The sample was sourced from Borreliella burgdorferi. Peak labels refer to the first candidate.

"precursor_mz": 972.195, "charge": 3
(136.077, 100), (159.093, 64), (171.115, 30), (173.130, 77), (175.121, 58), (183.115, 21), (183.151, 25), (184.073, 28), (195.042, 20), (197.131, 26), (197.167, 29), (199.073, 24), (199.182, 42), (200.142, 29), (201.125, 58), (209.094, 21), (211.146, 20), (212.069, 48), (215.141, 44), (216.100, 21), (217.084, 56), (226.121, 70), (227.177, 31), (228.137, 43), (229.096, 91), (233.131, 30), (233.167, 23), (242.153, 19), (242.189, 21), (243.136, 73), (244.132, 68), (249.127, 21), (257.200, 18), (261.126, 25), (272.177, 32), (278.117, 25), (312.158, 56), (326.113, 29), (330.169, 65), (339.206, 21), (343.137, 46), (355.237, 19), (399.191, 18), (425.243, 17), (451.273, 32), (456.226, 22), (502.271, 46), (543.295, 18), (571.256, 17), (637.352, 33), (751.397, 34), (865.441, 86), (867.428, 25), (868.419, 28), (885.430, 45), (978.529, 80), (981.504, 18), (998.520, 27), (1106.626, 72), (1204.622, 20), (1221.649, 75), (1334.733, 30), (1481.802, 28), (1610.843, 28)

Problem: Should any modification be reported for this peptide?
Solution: Yes, specifically acetylation on the N-terminus.

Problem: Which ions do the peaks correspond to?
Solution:
* 136.077 = imm Y
* 159.093 = imm W
* 175.121 = y1
* 312.158 = internal-SIE-18
* 330.169 = internal-SIE
* 451.273 = y3
* 637.352 = y4
* 751.397 = y5
* 865.441 = y6
* 978.529 = y7
* 1106.626 = y8
* 1204.622 = y9-17
* 1221.649 = y9
* 1334.733 = y10
* 1481.802 = y11
* 1610.843 = y12

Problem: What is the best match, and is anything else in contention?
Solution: (ac)-YNLTKSIESLLEFIDKLNNWYIR (very high, 99%)